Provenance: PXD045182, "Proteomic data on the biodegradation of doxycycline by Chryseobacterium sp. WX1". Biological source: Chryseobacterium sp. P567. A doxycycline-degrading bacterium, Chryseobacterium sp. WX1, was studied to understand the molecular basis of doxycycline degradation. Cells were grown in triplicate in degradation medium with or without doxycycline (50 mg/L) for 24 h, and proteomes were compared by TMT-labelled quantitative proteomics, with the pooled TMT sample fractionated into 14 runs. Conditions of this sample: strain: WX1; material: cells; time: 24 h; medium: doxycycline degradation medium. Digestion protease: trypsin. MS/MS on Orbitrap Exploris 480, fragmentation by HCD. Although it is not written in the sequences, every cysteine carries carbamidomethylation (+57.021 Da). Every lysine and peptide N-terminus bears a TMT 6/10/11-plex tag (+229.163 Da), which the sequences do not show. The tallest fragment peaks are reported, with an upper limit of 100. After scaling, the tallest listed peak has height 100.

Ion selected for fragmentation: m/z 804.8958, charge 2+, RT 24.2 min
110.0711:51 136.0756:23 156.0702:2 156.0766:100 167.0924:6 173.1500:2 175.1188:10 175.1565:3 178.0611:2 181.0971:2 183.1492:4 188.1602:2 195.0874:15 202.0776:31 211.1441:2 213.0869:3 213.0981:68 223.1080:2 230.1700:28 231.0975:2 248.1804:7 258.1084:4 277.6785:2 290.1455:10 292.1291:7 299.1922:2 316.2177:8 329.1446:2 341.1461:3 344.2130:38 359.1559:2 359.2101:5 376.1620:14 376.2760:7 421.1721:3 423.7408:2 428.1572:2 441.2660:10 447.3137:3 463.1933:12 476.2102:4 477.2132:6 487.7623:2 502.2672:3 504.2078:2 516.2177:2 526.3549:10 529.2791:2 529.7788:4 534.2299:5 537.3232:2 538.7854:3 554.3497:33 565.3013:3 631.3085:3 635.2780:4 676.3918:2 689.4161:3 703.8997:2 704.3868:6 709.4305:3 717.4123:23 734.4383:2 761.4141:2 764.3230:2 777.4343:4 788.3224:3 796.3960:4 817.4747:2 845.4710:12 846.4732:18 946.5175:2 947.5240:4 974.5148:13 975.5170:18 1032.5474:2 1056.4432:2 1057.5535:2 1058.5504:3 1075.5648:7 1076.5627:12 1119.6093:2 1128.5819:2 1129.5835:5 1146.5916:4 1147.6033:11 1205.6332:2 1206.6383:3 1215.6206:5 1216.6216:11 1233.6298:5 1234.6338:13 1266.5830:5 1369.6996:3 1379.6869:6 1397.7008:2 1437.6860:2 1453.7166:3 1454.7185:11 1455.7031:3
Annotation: y1+ = 156.08 | y2+ = 213.10 | imm(H) = 110.07 | b1+ = 344.21 | b3+ = 554.35 | intact tag = 230.17 | imm(Y) = 136.08 | b4+ = 717.41 | y2-H2O+ = 195.09 | y3+ = 376.16 | b6+ = 974.51 | y4+ = 463.19 | b5+ = 845.47 | b2+ = 441.27 | a3+ = 526.35 | a1+ = 316.22 | b7+ = 1075.56 | int(YQ) = 292.13 | y5+ = 534.23 | b9-H2O+ = 1215.62 | b9+ = 1233.63 | int(QE) = 258.11 | b8+ = 1146.59 | y6+ = 635.28 | int(PI-CO) = 183.15 | a4+ = 689.42 | int(ET-H2O) = 213.09 | b11+ = 1453.72 | int(QET-H2O) = 341.15 | int(PIYQE) = 631.31 | int(YQE) = 421.17 | int(PIYQ) = 502.27 | a6+ = 946.52 | int(ET) = 231.10 | b8-H2O+ = 1128.58 | int(PI) = 211.14 | a5+ = 817.47 | y7+ = 764.32 | b7-H2O+ = 1057.55 | b3-NH3+ = 537.32 | int(QET) = 359.16 | a9+ = 1205.63 | y5-H2O+ = 516.22
Assignment: NPIYQETASYGH
Reliability: near certain, 99%
Molecular formula: C69[13C]4H106N17[15N]O23
Mass error: -0.8 ppm
Explained intensity: 65%
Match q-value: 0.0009
Termini: one end was not made by the enzyme
Order not shown by the fragments: none